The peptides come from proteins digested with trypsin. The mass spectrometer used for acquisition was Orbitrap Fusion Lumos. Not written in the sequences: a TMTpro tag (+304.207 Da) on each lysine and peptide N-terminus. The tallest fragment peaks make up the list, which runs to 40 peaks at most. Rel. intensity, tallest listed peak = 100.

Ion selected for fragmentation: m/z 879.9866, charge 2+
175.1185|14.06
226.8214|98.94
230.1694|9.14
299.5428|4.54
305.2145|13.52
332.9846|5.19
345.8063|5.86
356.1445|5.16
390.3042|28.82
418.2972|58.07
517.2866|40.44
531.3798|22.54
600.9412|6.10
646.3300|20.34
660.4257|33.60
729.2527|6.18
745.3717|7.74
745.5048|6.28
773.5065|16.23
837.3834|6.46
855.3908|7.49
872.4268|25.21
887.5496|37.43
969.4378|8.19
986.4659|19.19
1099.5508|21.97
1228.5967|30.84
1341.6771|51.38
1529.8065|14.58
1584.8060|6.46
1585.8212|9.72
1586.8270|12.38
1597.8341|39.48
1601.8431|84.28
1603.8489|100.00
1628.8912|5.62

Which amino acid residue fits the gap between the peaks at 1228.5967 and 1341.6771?
They sit 113.0804 apart, and that matches leucine or isoleucine (L/I) (residue mass 113.0841).

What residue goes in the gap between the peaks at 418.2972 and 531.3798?
The interval measures 113.0826 and matches leucine or isoleucine (L/I), residue mass 113.0841.

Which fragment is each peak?
175.12 y1 +R; 517.29 y4 +GWV; 646.33 y5 +E; 872.43 y7 +PE; 986.47 y8 +N; 1099.55 y9 +I; 1228.60 y10 +E; 1341.68 y11 +I; 418.30 b1 +I; 531.38 b2 +I; 660.43 b3 +E; 773.51 b4 +I; 887.55 b5 +N; 855.39 y7-NH3; 969.44 y8-NH3; 390.30 a1; 356.14 int PEE; 305.21 tag ion

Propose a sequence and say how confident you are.
IIEINPEEGWVR [near certain]

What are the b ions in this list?
b1, b2, b3, b4 and b5.